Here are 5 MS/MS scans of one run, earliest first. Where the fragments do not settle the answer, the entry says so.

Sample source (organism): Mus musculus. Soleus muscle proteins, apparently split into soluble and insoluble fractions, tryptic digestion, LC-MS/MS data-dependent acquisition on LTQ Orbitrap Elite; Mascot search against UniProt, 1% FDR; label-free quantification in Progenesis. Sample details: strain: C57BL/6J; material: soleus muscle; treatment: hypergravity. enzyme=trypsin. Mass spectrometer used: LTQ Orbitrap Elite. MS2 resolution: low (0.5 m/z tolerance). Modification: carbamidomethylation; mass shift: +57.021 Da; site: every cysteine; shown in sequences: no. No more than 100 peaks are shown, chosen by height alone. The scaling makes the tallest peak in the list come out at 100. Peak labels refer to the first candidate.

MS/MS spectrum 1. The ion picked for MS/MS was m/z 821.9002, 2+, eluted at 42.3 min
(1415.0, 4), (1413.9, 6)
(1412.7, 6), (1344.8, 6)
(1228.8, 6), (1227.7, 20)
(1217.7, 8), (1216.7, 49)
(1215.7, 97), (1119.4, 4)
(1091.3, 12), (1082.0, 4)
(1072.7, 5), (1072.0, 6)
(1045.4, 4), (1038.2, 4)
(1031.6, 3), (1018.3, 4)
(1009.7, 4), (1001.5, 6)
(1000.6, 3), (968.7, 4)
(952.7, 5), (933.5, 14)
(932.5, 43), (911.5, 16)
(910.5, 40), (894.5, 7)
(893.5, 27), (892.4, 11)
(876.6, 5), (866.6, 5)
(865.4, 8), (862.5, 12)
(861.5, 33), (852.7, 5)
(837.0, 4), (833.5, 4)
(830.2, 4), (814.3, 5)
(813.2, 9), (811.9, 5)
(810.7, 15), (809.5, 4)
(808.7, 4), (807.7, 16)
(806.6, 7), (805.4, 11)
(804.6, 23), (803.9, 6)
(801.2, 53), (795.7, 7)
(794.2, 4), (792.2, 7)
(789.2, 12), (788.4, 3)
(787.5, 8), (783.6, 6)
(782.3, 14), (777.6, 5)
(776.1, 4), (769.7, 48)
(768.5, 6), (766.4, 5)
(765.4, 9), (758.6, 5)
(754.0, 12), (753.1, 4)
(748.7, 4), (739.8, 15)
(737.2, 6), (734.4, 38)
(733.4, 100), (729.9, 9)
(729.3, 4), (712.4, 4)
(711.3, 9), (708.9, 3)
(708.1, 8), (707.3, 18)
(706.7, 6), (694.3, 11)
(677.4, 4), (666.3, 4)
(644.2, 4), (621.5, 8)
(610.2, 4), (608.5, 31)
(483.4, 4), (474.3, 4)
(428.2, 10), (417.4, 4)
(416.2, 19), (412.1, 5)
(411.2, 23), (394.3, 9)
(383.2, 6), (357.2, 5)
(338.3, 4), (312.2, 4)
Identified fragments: no ion series assigned
Top candidate: no confident match

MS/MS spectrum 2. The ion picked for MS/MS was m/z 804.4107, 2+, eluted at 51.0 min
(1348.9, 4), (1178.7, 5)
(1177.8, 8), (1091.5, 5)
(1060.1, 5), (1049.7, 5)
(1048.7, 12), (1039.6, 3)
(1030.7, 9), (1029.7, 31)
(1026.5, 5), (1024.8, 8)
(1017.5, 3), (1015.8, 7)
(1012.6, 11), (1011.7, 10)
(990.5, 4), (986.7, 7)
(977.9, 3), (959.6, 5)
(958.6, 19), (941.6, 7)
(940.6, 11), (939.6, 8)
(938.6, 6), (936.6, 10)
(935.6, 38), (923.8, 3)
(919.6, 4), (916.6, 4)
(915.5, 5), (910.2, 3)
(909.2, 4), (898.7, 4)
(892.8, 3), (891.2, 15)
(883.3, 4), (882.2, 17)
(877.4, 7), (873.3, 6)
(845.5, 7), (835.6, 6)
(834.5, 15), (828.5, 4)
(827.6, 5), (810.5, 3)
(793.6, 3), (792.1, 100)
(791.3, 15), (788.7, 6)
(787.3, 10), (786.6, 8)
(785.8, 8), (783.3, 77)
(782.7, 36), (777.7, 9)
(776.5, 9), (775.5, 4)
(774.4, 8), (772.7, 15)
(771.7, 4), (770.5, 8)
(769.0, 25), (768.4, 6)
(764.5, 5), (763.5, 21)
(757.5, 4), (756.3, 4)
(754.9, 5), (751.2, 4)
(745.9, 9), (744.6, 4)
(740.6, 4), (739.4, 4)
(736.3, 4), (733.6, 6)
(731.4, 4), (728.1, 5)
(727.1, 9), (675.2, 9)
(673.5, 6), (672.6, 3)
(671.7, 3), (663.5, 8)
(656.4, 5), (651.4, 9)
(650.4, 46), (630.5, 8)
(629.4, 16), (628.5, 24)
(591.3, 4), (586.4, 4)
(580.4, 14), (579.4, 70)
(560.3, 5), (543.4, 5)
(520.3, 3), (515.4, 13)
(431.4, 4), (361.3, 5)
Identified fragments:
ion	m/z
y3 +TLK	361.3
y5 +SM	579.4
b10	1029.7
b6-H2O	628.5
b8-H2O	770.5
b10-H2O	1011.7
b10-NH3	1012.6
y5 isotope	580.4
b8-H2O isotope	771.7
b10 isotope	1030.7
Top candidate: MAVQESAAQLSMTLK - 0.50

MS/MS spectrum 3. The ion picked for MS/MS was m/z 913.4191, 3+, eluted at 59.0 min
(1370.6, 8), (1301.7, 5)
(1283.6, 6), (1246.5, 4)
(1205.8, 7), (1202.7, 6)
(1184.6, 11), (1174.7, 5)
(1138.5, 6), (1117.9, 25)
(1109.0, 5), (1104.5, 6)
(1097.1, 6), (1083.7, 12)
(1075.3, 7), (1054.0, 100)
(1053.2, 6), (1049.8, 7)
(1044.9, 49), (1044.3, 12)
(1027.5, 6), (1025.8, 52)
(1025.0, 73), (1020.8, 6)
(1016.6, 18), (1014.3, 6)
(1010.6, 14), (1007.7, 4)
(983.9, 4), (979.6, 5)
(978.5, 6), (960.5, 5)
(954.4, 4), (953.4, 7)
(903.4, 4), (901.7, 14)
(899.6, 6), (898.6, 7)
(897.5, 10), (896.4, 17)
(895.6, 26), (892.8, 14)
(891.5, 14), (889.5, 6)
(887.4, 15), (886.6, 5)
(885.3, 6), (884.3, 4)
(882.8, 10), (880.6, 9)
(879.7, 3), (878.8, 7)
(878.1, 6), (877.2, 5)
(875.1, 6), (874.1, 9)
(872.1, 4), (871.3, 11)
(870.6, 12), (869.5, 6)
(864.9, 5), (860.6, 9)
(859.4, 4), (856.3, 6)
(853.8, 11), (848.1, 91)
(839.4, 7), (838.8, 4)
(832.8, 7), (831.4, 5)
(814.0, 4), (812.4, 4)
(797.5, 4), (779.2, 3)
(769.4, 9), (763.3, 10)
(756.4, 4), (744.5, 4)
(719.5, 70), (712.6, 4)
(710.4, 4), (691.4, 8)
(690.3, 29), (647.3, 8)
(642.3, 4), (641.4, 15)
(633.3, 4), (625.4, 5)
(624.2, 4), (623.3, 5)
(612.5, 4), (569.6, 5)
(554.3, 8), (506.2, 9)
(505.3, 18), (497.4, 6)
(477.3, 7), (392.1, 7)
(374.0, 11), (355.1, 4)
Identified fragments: no ion series assigned
Top candidate: unknown

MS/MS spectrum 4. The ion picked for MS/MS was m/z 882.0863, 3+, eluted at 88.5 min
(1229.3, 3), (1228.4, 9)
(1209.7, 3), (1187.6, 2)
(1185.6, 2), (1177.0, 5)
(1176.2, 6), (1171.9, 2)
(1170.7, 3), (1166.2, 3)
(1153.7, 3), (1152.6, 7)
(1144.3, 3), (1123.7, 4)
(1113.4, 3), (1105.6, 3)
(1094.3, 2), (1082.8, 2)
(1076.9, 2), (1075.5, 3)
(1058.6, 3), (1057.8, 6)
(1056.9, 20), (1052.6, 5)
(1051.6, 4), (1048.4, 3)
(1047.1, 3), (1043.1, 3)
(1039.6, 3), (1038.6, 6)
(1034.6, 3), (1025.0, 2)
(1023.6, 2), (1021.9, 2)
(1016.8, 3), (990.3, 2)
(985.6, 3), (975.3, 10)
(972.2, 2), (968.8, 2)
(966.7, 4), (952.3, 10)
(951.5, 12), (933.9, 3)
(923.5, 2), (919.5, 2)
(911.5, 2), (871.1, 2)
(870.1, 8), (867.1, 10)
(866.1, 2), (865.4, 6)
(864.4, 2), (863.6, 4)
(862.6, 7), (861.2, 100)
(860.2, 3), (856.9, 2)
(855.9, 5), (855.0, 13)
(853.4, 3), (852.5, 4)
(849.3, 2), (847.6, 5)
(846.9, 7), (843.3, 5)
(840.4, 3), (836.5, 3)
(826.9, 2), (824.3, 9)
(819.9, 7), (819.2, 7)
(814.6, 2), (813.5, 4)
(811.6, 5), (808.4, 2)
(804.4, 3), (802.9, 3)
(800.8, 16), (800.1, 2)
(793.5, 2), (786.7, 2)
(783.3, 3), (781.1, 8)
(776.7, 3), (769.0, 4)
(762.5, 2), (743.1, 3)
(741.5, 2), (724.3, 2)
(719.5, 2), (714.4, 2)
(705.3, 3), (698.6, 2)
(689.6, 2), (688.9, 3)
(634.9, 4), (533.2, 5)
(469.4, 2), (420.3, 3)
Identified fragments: no ion series assigned
Top candidate: no peptide assigned

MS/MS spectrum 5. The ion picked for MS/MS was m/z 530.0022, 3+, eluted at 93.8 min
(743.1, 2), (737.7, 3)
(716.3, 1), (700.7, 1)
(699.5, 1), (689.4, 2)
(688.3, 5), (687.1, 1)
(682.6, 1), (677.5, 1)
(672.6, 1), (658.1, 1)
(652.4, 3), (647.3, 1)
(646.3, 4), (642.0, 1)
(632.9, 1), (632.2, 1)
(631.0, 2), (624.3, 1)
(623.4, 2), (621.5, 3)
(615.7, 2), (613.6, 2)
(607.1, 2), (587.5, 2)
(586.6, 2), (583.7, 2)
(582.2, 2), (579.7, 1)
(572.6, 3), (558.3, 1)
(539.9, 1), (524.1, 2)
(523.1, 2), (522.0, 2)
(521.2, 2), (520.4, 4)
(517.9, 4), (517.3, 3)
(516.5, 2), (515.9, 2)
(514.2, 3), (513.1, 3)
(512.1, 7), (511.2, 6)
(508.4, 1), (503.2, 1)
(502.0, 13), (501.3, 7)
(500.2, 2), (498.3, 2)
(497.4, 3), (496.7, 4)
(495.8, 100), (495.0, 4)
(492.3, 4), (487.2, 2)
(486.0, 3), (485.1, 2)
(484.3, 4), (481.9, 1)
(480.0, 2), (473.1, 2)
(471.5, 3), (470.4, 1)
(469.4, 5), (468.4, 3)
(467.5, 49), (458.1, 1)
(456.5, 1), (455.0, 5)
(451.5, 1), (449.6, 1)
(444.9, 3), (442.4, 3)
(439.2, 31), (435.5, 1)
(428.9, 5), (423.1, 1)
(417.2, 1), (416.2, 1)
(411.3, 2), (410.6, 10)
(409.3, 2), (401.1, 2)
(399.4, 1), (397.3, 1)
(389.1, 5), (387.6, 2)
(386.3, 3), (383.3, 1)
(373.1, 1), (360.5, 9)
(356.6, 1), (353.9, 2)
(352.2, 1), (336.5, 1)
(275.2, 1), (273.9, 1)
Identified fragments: no ion series assigned
Top candidate: none found